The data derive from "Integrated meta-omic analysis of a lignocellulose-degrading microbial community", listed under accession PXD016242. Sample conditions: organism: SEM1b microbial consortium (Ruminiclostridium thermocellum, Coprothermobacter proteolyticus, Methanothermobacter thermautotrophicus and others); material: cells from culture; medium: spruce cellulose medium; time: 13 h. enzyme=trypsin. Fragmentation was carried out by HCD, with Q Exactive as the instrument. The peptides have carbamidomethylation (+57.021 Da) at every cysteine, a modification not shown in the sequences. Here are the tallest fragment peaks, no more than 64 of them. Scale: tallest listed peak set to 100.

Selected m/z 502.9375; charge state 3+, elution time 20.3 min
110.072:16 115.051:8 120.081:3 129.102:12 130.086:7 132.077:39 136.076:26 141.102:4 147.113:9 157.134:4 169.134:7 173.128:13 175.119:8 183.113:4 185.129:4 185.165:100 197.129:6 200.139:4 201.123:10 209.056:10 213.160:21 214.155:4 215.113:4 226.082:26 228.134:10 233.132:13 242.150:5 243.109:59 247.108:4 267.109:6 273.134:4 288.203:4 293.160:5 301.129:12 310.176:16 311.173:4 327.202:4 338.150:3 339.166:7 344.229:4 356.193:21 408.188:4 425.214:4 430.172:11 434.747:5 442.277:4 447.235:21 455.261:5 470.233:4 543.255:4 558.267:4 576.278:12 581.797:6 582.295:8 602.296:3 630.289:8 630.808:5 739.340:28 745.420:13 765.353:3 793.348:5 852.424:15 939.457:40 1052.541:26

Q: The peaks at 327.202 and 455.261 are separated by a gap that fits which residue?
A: The difference is 128.059, which corresponds to glutamine (Q), residue mass 128.059.

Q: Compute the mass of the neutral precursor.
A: Result 1505.791 Da; calc: (m/z − 1.00728) × 3.

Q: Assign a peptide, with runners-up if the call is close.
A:
#1 VINQLSLYEHYK: 99%

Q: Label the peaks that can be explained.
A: immonium H 110.072 | y1-H2O 129.102 | y1-NH3 130.086 | immonium Y 136.076 | y1 147.113 | LS-CO internal 173.128 | LS-H2O internal 183.113 | a2 185.165 | IN-CO internal 200.139 | LS internal 201.123 | b2 213.160 | QL-CO internal 214.155 | NQ-CO internal 215.113 | IN internal 228.134 | QL internal 242.150 | NQ internal 243.109 | EH internal 267.109 | HY-CO internal 273.134 | HY internal 301.129 | y2 310.176 | b3 327.202 | INQ internal 356.193 | YEH internal 430.172 | y3 447.235 | b4 455.261 | y7++ 470.233 | LYEH internal 543.255 | y4-H2O 558.267 | y4 576.278 | y9-H2O++ 581.797 | y9-NH3++ 582.295 | y5 739.340 | y6 852.424 | y7 939.457 | y8 1052.541

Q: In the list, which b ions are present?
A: b2, b3 and b4.